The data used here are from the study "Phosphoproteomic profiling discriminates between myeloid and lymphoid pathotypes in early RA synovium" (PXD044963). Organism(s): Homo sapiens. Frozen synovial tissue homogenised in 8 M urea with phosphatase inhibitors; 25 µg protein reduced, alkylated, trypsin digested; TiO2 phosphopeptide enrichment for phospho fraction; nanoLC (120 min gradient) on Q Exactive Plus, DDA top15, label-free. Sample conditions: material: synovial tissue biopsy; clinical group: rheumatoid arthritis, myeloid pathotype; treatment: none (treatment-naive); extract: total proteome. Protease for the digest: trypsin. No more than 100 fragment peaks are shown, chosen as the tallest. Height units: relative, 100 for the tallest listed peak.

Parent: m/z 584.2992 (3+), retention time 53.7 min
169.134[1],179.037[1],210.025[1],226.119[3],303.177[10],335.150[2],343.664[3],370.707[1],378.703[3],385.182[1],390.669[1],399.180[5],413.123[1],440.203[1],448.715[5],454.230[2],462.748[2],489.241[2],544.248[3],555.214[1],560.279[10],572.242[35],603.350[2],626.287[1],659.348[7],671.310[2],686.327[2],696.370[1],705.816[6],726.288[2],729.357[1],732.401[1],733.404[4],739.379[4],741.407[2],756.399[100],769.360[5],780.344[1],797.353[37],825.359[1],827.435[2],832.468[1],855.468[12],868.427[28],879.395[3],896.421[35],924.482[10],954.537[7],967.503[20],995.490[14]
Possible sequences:
- DRDGQPQVVPVAADQR (prob. 0.99)
Modified residues: none | Chemical formula: C72H119N25O26 | Mass error: -0.0 ppm | Bonds covered: 9 of 15 | From protein: Tenascin-X (TNXB, P22105) | Measured neutral mass: 1749.876 Da
Fragment matches: 303.177 is y2, 489.241 is y4, 560.279 is y5, 659.348 is y6, 756.399 is y7, 378.703 is y7++, 855.468 is y8, 954.537 is y9, 572.242 is b5, 335.150 is b6++, 797.353 is b7, 399.180 is b7++, 896.421 is b8, 448.715 is b8++, 995.490 is b9, 739.379 is y7-NH3, 555.214 is b5-NH3, 390.669 is b7-NH3++, 879.395 is b8-NH3, 440.203 is b8-NH3++, 544.248 is a5, 769.360 is a7, 868.427 is a8, 226.119 is int QP, 454.230 is int PVAAD